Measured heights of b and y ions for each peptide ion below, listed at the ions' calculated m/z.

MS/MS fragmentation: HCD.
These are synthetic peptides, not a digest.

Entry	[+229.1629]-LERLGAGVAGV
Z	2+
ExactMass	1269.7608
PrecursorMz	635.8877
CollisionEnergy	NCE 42
M/Z INTENSITY Ion
118.086 47 y1
175.108 93 y2
246.145 25 y3
343.254 30 b1
399.755 10 b5 2+
435.274 10 b6 2+
463.785 100 b7 2+
472.297 33 b2
513.319 57 b8 2+
530.293 1 y7
548.837 35 b9 2+
577.348 24 b10 2+
628.398 9 b3
643.377 5 y8
798.503 5 b5
799.478 22 y9
869.541 5 b6
926.562 32 b7
928.521 12 y10
1025.630 12 b8
1153.689 3 b10

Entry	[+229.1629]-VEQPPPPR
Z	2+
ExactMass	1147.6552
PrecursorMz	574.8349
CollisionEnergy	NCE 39
M/Z INTENSITY Ion
175.119 14 y1
272.172 5 y2
329.239 22 b1
369.224 9 y3
458.281 34 b2
466.277 9 y4
563.330 47 y5
586.340 100 b3
683.393 12 b4
691.389 18 y6
780.445 4 b5
820.431 20 y7
877.498 1 b6

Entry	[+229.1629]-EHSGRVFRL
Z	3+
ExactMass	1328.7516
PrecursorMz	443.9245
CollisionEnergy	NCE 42
M/Z INTENSITY Ion
132.102 5 y1
248.639 38 b2 2+
288.203 6 y2
292.156 9 b3 2+
320.666 5 b4 2+
359.213 100 b1
398.717 21 b5 2+
417.751 2 y7 2+
435.271 13 y3
448.251 3 b6 2+
486.280 9 y8 2+
496.272 30 b2
521.785 14 b7 2+
534.340 17 y4
583.304 5 b3
640.325 5 b4

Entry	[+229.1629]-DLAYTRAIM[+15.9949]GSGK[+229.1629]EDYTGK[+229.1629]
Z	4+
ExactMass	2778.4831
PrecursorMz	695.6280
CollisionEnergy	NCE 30
M/Z INTENSITY Ion
345.197 65 b1
376.276 25 y1
433.297 45 y2
458.281 20 b2
475.269 30 b6 2+
510.787 5 b7 2+
529.318 40 b3
534.345 30 y3
567.329 5 b8 2+
678.382 25 y8 2+
692.382 70 b4
695.035 60 b15 3+
697.408 100 y4
721.898 10 y9 2+
741.385 10 b12 2+
750.409 35 y10 2+
793.429 15 b5
812.435 15 y5
823.927 5 y11 2+
941.478 5 y6
1202.615 15 b18 2+

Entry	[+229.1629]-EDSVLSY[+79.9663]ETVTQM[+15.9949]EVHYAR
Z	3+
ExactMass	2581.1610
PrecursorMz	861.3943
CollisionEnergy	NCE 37
M/Z INTENSITY Ion
175.119 24 y1
246.156 20 y2
273.643 5 y4 2+
359.213 7 b1
409.219 33 y3
461.216 5 y7 2+
474.240 25 b2
546.278 43 y4
561.272 32 b3
575.769 10 y9 2+
645.347 18 y5
660.340 84 b4
773.424 100 b5
860.456 37 b6
921.425 10 y7
1049.483 8 y8
1103.486 10 b7
1150.531 16 y9
1232.529 15 b8
1333.576 5 b9

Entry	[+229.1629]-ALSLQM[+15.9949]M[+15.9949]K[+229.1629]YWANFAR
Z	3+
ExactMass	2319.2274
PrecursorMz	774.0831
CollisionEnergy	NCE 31
M/Z INTENSITY Ion
175.119 100 y1
301.207 67 b1
414.291 33 b2
501.323 33 b3
614.407 33 b4
642.856 33 y8 2+
764.384 67 y6
927.447 33 y7

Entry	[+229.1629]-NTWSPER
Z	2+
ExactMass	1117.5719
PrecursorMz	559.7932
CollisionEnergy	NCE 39
M/Z INTENSITY Ion
175.119 100 y1
304.162 1 y2
344.213 24 b1
401.214 16 y3
445.261 30 b2
488.246 11 y4
631.340 33 b3
674.326 17 y5
718.372 61 b4
775.373 17 y6
944.468 22 b6

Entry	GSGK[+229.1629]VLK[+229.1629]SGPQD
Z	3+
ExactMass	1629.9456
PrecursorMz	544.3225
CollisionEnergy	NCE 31
M/Z INTENSITY Ion
134.045 3 y1
280.174 9 b4 2+
359.156 33 y3
416.178 8 y4
487.279 10 y7 2+
503.210 14 y5
559.340 22 b4
564.879 100 b7 2+
608.395 38 b8 2+
636.906 61 b9 2+
658.409 9 b5
743.953 6 y10 2+
860.468 18 y6
973.552 10 y7

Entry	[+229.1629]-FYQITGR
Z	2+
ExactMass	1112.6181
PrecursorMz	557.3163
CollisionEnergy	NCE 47
M/Z INTENSITY Ion
175.119 96 y1
232.140 28 y2
333.188 23 y3
377.239 100 b1
446.272 13 y4
540.302 68 b2
574.331 8 y5
668.361 58 b3
737.394 12 y6
781.445 4 b4

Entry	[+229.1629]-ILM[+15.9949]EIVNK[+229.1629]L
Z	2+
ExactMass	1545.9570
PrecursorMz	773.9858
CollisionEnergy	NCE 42
M/Z INTENSITY Ion
343.254 100 b1
456.338 50 b2
489.360 23 y2
603.403 41 y3
702.471 28 y4
732.416 13 b4
815.555 16 y5
845.500 5 b5
944.598 16 y6
1058.612 3 b7

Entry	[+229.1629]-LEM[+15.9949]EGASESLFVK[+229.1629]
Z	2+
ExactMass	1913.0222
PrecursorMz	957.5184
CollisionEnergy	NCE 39
M/Z INTENSITY Ion
343.254 54 b1
376.276 100 y1
472.297 55 b2
475.344 40 y2
619.332 3 b3
622.413 30 y3
735.497 9 y4
748.375 2 b4
805.396 2 b5
822.529 13 y5
876.433 3 b6
951.571 5 y6
1038.603 7 y7
1092.508 2 b8
1109.640 2 y8
1166.662 6 y9
1179.540 2 b9
1295.704 3 y10

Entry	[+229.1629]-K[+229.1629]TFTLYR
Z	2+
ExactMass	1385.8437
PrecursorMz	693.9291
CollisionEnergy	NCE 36
M/Z INTENSITY Ion
175.119 100 y1
338.182 9 y2
451.266 6 y3
468.800 41 b4 2+
525.342 53 b5 2+
552.314 5 y4
587.428 24 b1
606.873 38 b6 2+
688.476 8 b2
699.382 11 y5
800.430 23 y6
835.544 8 b3
936.592 19 b4
1049.676 33 b5
1212.739 59 b6

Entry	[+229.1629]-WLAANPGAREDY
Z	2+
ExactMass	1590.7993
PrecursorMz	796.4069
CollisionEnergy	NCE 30
M/Z INTENSITY Ion
182.081 5 y1
297.108 2 y2
416.250 67 b1
529.334 39 b2
582.252 2 y4
583.835 13 b9 2+
600.371 33 b3
648.357 10 b10 2+
653.289 2 y5
671.408 28 b4
705.870 100 b11 2+
710.310 2 y6
785.451 46 b5
807.363 23 y7
921.406 8 y8
939.525 4 b7
992.443 12 y9
1010.562 3 b8
1063.480 20 y10
1176.564 19 y11

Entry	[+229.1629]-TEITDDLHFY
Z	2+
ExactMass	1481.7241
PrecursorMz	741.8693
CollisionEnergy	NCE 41
M/Z INTENSITY Ion
182.081 1 y1
329.150 2 y2
331.218 5 b1
460.260 21 b2
466.208 2 y3
573.345 14 b3
674.392 6 b4
789.419 16 b5
904.446 100 b6
1017.530 13 b7